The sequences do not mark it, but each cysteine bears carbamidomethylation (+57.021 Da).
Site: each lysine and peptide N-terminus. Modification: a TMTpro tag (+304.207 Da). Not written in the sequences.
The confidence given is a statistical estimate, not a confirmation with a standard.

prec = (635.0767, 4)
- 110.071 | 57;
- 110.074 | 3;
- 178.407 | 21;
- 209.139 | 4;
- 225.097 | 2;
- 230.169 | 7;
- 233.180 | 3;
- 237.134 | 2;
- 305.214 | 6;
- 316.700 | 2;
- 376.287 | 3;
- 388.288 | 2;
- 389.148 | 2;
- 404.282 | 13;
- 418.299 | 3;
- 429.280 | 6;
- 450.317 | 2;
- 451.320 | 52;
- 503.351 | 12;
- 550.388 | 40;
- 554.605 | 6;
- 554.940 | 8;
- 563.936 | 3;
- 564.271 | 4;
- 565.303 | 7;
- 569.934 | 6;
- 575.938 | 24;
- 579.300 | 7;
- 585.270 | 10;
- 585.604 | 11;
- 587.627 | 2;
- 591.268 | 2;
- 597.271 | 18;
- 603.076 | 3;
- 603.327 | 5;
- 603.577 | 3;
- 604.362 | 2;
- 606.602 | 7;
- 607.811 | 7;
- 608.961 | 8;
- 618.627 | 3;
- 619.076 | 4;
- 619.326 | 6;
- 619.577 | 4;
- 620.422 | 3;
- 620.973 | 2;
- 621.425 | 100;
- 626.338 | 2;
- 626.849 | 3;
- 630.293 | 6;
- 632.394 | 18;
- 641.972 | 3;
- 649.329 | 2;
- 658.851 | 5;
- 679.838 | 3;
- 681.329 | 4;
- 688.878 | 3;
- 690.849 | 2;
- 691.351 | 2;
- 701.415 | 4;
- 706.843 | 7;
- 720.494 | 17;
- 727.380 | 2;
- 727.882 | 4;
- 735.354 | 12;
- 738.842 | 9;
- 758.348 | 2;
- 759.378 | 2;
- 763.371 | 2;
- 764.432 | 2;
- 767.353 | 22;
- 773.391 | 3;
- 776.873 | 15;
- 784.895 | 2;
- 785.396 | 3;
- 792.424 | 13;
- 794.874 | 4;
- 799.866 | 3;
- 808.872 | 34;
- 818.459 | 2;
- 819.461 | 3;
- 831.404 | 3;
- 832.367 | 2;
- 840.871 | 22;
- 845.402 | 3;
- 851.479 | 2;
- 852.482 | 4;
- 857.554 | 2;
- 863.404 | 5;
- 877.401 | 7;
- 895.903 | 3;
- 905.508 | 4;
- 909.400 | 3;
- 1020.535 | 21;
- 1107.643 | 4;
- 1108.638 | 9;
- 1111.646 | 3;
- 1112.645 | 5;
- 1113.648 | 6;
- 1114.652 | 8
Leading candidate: VVECIDHGM[+15.9949]DGM[+15.9949]HVAVK
ID confidence: confident
Modifications: oxidation on M9 and oxidation on M12; Elemental formula: C95[13C]14H179N25[15N]4O33S3; Mass error: +1.7 ppm; Explained intensity: 60%; Bond coverage: 16 of 16; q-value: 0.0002; Protein: Dual specificity protein kinase CLK4 (CLK4, Q9HAZ1); Location: 173-189; Precursor neutral mass: 2536.278 Da; Stretches of unproven order: none
Fragment annotation:
451.32 → y1+
550.39 → y2+
621.43 → y3+
720.49 → y4+
857.55 → y5+
429.28 → y5++
690.85 → y10++
759.38 → y11++
404.28 → b1+
503.35 → b2+
632.39 → b3+
792.42 → b4+
905.51 → b5+
1020.54 → b6+
579.30 → b7++
607.81 → b8++
681.33 → b9++
738.84 → b10++
767.35 → b11++
840.87 → b12++
909.40 → b13++
606.60 → b13+++
1112.65 → y8-CH4SO+
658.85 → y10-CH4SO++
727.38 → y11-CH4SO++
758.35 → b11-H2O++
376.29 → a1+
764.43 → a4+
619.08 → precursor-CH4SO++++
209.14 → int. HV-CO
237.13 → int. HV
389.15 → int. VEC
110.07 → Imm-H
305.21 → whole tag
619.33 → precursor-CH4SO++++ isotope
619.58 → precursor-CH4SO++++ 2nd isotope
691.35 → y10++ isotope
727.88 → y11-CH4SO++ isotope
1113.65 → y8-CH4SO+ isotope
1114.65 → y8-CH4SO+ 2nd isotope

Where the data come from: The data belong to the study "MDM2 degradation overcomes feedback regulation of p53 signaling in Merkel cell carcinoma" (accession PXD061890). The analysed material came from Homo sapiens. The study tests whether degrading MDM2 (KTX-049, KT-253) activates p53 more potently than inhibiting it (DS-3032) in Merkel cell carcinoma. In this dataset, virus-positive MCC cell lines MKL-1 and WaGa were treated in triplicate with DMSO, KTX-049 or DS-3032 for 1 or 24 h. Their proteomes were profiled by TMT multiplexing, with each run being one fraction of a cell-line plex. Peptides were generated by digestion with trypsin. Instrument = Orbitrap Fusion Lumos; fragmentation = HCD.